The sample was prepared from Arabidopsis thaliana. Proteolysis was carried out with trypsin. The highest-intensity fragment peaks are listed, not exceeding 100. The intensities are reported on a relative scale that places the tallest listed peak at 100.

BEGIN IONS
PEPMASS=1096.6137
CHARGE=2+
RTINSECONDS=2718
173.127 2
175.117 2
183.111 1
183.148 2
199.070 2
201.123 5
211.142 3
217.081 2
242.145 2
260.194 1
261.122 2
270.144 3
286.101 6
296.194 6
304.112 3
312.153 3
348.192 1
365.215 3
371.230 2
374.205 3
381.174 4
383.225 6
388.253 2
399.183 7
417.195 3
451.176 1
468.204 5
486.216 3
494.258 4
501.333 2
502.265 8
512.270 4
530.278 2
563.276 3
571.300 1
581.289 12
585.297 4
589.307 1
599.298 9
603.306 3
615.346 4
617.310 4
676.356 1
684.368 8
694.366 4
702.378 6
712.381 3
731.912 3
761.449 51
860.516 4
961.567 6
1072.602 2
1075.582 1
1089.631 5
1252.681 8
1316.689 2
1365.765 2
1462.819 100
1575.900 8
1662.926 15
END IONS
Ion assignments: y2 +LK 260.194, y3 +Q 388.253, y4 +L 501.333, y6 +PY 761.449, y7 +V 860.516, y8 +T 961.567, y9 +Q 1089.631, y10 +Y 1252.681, y11 +L 1365.765, y12 +P 1462.819, y12(2+) 731.912, y13 +L 1575.900, y14 +S 1662.926, b2 +LS 201.123, b4 +ES 417.195, b5 +L 530.278, b6 +S 617.310, y3-17 371.230, y9-17 1072.602, b2-18 183.111, b3-18 312.153, b4-18 399.183, b5-18 512.270, b6-18 599.298, b7-18 712.381, a2 173.127, int. LP-28 183.148, int. SE-18 199.070, int. LP 211.142, int. SE 217.081, int. PY 261.122, int. SES-18 286.101, int. SES 304.112, int. PLY 374.205, int. PLYQ 502.265, int. PLYQT 603.306, int. PYLQL 615.346, int. PLYQTV 702.378
Candidate sequences:
#1 LSESLSLPLYQTVPYLQLK | 99%
Formula: C103H166N22O30 | Stretches of unproven order: L1-S2, E3-S4, P14-Y15, L18-K19